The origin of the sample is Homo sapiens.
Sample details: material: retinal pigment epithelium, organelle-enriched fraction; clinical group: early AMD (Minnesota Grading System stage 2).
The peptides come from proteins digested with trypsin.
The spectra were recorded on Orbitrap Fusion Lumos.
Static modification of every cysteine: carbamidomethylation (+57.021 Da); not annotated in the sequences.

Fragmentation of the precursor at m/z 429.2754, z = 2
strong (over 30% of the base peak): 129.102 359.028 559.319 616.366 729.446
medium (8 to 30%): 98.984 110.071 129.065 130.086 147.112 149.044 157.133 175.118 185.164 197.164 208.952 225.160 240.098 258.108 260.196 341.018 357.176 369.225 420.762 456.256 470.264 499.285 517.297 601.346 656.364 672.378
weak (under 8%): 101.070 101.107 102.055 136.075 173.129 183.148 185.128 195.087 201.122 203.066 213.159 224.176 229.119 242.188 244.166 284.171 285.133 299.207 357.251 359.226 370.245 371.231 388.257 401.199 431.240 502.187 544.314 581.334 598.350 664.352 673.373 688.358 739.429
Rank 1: KLVEQLK (99%)
Mods: none
Share of listed intensity explained: 50%
Interpreted peaks: 101.070 (imm. Q); 101.107 (a1); 102.055 (imm. E); 129.102 (y1-H2O); 130.086 (y1-NH3); 147.112 (y1); 224.176 (b2-H2O); 225.160 (b2-NH3); 242.188 (b2); 260.196 (y2); 357.176 (internal VEQ); 370.245 (y3-H2O); 371.231 (y3-NH3); 388.257 (y3); 420.762 (precursor-NH3^2+); 499.285 (y4-H2O); 517.297 (y4); 581.334 (b5-NH3); 598.350 (b5); 616.366 (y5); 729.446 (y6)